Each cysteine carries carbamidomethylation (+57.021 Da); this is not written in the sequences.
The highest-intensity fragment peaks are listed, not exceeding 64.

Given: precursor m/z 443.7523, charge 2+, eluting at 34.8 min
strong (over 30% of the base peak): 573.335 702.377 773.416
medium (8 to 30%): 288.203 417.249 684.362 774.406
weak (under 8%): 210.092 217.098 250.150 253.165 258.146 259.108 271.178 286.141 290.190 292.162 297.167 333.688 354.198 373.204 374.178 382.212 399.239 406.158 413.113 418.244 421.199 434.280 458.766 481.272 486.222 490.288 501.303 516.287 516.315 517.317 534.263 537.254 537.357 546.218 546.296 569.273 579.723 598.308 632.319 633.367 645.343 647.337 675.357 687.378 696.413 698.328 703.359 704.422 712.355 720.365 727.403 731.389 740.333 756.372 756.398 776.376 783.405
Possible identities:
#1 IAEGVELR: probable
#2 LAEGVELR: unlikely
Leucine and isoleucine cannot be told apart here.
Modified residues: none
Calculated monoisotopic mass: 885.4920 Da
Mass error: -2.2 ppm
Backbone bonds with an ion: 6 of 7
Neutral mass: 885.490 Da
Order taken from the database: L7-R8
Fragment assignments, assuming the first: y_6 = 702.377; y_5 = 573.335; y_7 = 773.416; y_3 = 417.249; y_2 = 288.203; y_6-H2O = 684.362; internal-EGV = 286.141; y_4 = 516.315; y_3-H2O = 399.239; y_4-NH3^2 = 250.150; y_2-NH3 = 271.178; y_7-NH3 = 756.398

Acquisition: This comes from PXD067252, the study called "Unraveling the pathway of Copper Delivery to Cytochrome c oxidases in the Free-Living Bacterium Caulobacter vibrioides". Organism: Caulobacter vibrioides NA1000. Recorded for this sample: strain: NA1000; material: whole cells. The proteins were cleaved with trypsin. Instrument = timsTOF Pro.